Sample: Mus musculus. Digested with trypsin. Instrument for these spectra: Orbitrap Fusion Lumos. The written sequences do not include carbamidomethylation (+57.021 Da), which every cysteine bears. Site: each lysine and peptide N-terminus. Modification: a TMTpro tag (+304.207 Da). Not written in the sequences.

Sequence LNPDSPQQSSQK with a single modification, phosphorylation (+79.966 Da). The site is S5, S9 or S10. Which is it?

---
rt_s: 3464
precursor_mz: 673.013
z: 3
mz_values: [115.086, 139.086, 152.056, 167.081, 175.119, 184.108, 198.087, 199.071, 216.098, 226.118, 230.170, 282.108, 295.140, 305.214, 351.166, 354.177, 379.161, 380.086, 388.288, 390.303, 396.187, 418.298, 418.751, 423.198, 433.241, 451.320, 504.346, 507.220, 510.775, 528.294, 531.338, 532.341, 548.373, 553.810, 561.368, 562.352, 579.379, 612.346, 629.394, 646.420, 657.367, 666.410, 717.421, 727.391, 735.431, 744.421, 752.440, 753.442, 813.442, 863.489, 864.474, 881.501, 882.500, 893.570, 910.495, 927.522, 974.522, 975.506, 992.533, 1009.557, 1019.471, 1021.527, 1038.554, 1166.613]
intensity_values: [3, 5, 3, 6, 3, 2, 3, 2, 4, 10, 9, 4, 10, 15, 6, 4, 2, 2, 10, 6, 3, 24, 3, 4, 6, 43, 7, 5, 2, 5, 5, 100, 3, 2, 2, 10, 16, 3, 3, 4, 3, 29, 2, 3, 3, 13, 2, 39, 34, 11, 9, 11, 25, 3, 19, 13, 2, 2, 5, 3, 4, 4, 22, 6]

Putting the modification on S5 matches y4 at 753.442, y5 at 881.501 and y6 at 1009.557; putting it on S9 does not. Modification at S5 explains y3 at 666.410, y4 at 753.442 and y5 at 881.501; modification at S10 does not. The site of modification is S5; the peptide is LNPDS(+79.97)PQQSSQK.

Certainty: 99%
Assigned peaks: 451.320 is y1, 579.379 is y2, 666.410 is y3, 753.442 is y4, 881.501 is y5, 1009.557 is y6, 553.810 is y7++, 418.298 is b1, 532.341 is b2, 629.394 is b3, 744.421 is b4, 561.368 is y2-H2O, 562.352 is y2-NH3, 735.431 is y4-H2O, 863.489 is y5-H2O, 864.474 is y5-NH3, 992.533 is y6-NH3, 727.391 is b4-NH3, 813.442 is b5-H3PO4, 910.495 is b6-H3PO4, 1038.554 is b7-H3PO4, 1166.613 is b8-H3PO4, 390.303 is a1, 504.346 is a2, 198.087 is internal QS-H2O, 216.098 is internal QS, 226.118 is internal PQ, 354.177 is internal PQQ, 380.086 is internal PDS(+79.97), 305.214 is tag ion